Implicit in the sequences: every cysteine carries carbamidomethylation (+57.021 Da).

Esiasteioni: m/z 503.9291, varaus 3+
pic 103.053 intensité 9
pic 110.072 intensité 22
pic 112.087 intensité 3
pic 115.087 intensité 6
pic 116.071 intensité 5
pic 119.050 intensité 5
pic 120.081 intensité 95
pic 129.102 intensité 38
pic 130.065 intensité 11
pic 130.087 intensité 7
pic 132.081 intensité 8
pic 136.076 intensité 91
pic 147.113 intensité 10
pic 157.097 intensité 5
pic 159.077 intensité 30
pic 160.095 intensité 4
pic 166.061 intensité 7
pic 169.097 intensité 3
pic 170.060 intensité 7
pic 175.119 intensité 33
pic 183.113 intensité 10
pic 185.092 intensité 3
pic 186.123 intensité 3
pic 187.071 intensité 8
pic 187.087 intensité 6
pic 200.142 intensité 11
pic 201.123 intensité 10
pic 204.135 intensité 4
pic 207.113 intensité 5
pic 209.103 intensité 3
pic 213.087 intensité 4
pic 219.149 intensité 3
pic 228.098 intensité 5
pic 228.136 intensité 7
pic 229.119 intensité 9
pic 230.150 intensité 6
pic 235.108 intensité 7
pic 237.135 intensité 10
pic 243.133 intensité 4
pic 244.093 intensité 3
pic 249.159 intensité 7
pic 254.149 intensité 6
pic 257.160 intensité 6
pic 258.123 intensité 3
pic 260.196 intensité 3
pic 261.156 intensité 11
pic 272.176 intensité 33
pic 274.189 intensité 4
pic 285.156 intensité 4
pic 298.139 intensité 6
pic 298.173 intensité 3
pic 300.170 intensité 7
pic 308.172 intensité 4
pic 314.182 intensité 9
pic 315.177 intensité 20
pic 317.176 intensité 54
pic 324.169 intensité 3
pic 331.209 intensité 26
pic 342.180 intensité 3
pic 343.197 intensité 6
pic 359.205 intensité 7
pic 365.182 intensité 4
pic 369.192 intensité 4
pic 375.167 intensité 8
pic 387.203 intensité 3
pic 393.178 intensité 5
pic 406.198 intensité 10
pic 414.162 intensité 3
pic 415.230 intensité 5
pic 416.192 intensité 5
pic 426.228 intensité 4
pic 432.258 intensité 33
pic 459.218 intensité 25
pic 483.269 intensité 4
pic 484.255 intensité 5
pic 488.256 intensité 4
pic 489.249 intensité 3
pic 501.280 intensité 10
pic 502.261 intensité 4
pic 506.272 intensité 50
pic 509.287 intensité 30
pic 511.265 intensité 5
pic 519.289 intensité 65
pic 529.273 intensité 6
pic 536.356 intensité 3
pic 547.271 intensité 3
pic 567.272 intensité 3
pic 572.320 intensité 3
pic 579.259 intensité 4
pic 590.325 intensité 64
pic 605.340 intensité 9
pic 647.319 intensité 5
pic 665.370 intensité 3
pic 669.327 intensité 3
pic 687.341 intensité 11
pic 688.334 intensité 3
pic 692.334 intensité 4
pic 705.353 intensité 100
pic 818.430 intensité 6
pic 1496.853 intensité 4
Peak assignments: imm(R-NH3) at 112.087 | int. GV-CO at 129.102 | imm(Y) at 136.076 | int. GV at 157.097 | int. SA at 159.077 | y1 at 175.119 | int. LS-H2O at 183.113 | int. DA at 187.071 | int. LS at 201.123 | int. AY-CO at 207.113 | int. ID at 229.119 | int. AY at 235.108 | y2-NH3 at 257.160 | a2 at 272.176 | y2 at 274.189 | b2 at 300.170 | y3-NH3 at 314.182 | y3 at 331.209 | int. LSAA at 343.197 | a3 at 359.205 | b3-H2O at 369.192 | b3 at 387.203 | int. SAAY at 393.178 | y4-NH3 at 415.230 | y4 at 432.258 | y5-H2O at 501.280 | y5-NH3 at 502.261 | b5-H2O at 511.265 | y5 at 519.289 | b5 at 529.273 | y6-H2O at 572.320 | y6 at 590.325 | y7-H2O at 687.341 | y7-NH3 at 688.334 | b6 at 692.334 | y7 at 705.353 | y8 at 818.430
Call: WLSAAYIDASTGVR
ID confidence: secure
Modified residues: none
Monoisotopic mass: 1508.7623 Da
Precursor mass error: +2.1 ppm
Share of listed intensity explained: 54%
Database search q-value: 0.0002
Protein: Lipoprotein (TPE_2481, S6A1W7)
Residues: 362-375
Measured neutral mass: 1508.765 Da

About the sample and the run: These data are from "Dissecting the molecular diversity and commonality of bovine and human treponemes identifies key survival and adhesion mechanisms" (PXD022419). Experimental condition: organism: Treponema pedis; material: cell pellet. Digest: trypsin. The measurements were made on Q Exactive.